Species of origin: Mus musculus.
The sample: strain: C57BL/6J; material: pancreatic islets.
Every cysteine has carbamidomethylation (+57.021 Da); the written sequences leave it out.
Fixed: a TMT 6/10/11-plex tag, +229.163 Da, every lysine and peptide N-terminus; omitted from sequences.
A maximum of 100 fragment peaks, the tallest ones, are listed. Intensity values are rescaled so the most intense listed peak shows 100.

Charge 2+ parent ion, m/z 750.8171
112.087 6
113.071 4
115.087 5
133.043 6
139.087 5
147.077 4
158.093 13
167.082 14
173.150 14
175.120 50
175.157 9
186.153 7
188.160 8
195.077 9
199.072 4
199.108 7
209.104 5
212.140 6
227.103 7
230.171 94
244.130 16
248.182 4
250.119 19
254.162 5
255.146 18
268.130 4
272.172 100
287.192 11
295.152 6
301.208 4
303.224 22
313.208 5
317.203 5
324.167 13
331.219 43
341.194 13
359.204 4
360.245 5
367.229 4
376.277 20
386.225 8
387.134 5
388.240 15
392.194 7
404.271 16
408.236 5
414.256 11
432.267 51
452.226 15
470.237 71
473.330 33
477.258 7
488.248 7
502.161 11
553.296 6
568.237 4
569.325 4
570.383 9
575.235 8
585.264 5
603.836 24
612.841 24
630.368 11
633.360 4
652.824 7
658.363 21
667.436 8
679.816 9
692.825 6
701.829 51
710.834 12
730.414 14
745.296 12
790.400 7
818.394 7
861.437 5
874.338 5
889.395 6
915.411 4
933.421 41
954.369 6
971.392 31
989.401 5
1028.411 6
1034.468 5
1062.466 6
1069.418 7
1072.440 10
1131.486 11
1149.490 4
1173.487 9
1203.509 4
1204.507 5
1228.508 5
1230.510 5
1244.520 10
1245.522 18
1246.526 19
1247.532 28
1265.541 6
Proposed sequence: TTPECDES(+79.97)PR
Assignment confidence: near certain, 99%
PTMs: phosphorylation on S8
Elemental formula: C54[13C]4H95N15[15N]O26PS
Intensity explained: 57%
Cleavages seen: 8 of 9
Organism: Mus musculus
Measured neutral mass: 1499.620 Da
Residues the ladder does not order: P3-E4
Fragment assignments: R-NH3 immonium (112.087); C(cam) immonium (133.043); y1-NH3 (158.093); y1 (175.120); int. TP (199.108); int. PE (227.103); cleaved tag (230.171); y2-H2O (254.162); y2-NH3 (255.146); y2 (272.172); a1 (303.224); b1 (331.219); y3-H3PO4 (341.194); int. PEC (387.134); a2 (404.271); b2-H2O (414.256); b2 (432.267); y4-H3PO4 (470.237); int. PECD (502.161); y5-H3PO4 (585.264); a4 (630.368); b4 (658.363); precursor-H3PO4 2+ (701.829); y6-H3PO4 (745.296); a5 (790.400); b5 (818.394); y7-H3PO4 (874.338); b6-H2O (915.411); b6 (933.421); y8-H3PO4 (971.392); a7 (1034.468); b7 (1062.466); y9-H3PO4 (1072.440); b8-H3PO4 (1131.486)